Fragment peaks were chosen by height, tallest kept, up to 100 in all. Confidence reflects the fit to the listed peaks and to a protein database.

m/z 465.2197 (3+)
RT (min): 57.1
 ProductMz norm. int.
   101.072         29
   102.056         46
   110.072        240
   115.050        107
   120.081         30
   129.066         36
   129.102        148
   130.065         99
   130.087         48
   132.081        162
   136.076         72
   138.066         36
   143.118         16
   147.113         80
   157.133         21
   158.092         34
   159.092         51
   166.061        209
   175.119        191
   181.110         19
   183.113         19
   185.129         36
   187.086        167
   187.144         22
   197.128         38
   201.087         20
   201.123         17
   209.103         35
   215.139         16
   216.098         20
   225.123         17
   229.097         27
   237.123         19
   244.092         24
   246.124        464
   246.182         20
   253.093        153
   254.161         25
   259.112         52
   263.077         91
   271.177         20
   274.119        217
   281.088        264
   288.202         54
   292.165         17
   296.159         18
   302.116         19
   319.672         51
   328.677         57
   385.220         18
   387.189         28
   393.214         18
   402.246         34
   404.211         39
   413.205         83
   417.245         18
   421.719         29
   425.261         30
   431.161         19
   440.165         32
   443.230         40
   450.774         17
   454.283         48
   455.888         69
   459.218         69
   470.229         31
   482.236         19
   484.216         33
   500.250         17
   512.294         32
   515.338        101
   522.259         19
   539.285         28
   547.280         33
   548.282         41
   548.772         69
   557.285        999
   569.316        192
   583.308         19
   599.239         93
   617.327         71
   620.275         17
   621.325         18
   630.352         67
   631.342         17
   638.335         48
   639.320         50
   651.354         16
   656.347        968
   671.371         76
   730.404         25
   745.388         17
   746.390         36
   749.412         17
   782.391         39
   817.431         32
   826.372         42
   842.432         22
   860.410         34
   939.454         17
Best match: [+27.9949]-HDPRDDDLNLR [moderate]
Precursor neutral mass: 1392.637 Da
Identified fragments: y1+ = 175.119; y2+ = 288.202; y3+ = 402.246; y5+ = 630.352; y6+ = 745.388; y7+ = 860.410; y9++ = 557.285; b1+ = 166.061; b2+ = 281.088; b7++ = 440.165; y1-NH3+ = 158.092; y2-NH3+ = 271.177; y3-NH3+ = 385.220; y8-NH3++ = 500.250; y9-H2O++ = 548.282; y9-NH3++ = 548.772; b2-H2O+ = 263.077; b4-NH3++ = 259.112; b7-H2O++ = 431.161; a1+ = 138.066; a2+ = 253.093; prec-H2O+++ = 459.218; DPRD internal = 484.216; PRDDD internal = 599.239; imm H = 110.072

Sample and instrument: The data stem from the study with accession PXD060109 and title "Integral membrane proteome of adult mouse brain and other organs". Source species: Mus musculus. The sample: genotype: wild type; material: skeletal muscle; extract: integral membrane fraction (carbonate-extracted); time: adult. Protein digestion was performed with trypsin.